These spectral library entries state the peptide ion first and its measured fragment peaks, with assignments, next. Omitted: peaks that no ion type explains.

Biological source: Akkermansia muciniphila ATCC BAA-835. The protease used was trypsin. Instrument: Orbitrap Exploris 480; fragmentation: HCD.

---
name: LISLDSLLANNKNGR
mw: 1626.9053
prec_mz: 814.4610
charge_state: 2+
mz: [773.401,886.486,701.376,1201.629,1401.745,199.180,1086.602,702.364,227.175,314.207,999.569,805.948,296.197,543.806,611.340,757.919,316.150,629.352,657.860,601.319,805.456,1314.714,588.323,346.183,542.320,429.235,201.123,692.866,742.434,756.374,173.129,724.424,1384.719,692.368,232.141,869.460,409.282,1184.597,403.184,474.280,175.119,1069.570,500.288,714.437,298.142,855.516]
height: [100,95,87,71,66,65,59,44,35,33,32,28,24,19,17,17,17,17,17,16,16,15,15,14,13,12,12,11,10,10,10,9,9,8,8,8,8,7,7,7,7,6,5,4,4,4]
assignment: ["y7","y8","y13²⁺","y11","y13","a2","y10","y6","b2","b3","y9","precursor-NH3²⁺","b3-H2O","y10²⁺","b6-H2O","y14²⁺","int(SLD)","b6","y12²⁺","y11²⁺","precursor-H2O²⁺","y12","y5","y3","b5","int(ISLD)","int(IS)","y13-NH3²⁺","b7","y7-NH3","int(IS-CO)","b7-H2O","y13-NH3","y13-H2O²⁺","y2","y8-NH3","b4-H2O","y11-NH3","int(SLDS)","y4","y1","y10-NH3","y9²⁺","a7","int(SLD-H2O)","b8"]
Assignment confidence: very high, 99%

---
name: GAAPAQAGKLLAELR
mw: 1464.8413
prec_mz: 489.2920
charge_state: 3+
mz: [633.880,422.923,129.066,585.354,101.071,601.373,899.567,970.605,669.399,541.326,714.452,288.203,549.835,200.103,297.156,141.102,169.097,540.830,368.193,417.246,485.808,553.306,446.602,175.119,1098.665,1169.699,842.549,625.372,186.123,257.162,450.287,425.216,240.135]
height: [100,56,56,51,37,32,28,28,27,26,26,25,25,24,23,18,18,14,12,12,10,8,8,7,7,7,6,6,5,4,4,4,3]
assignment: ["y12²⁺","y12³⁺","b2","y11²⁺","a2","y5","y8","y9","y13²⁺","y10-NH3²⁺","y6","y2","y10²⁺","b3","b4","int(AP-CO)","int(AP)","y10-H2O²⁺","b5","y3","y9²⁺","int(PAQAGK)","y13³⁺","y1","y10","y11","y7","y12-NH3²⁺","int(GK)","int(AGK)","y8²⁺","int(PAQAG)","int(AAP)"]
Assignment confidence: high, 90%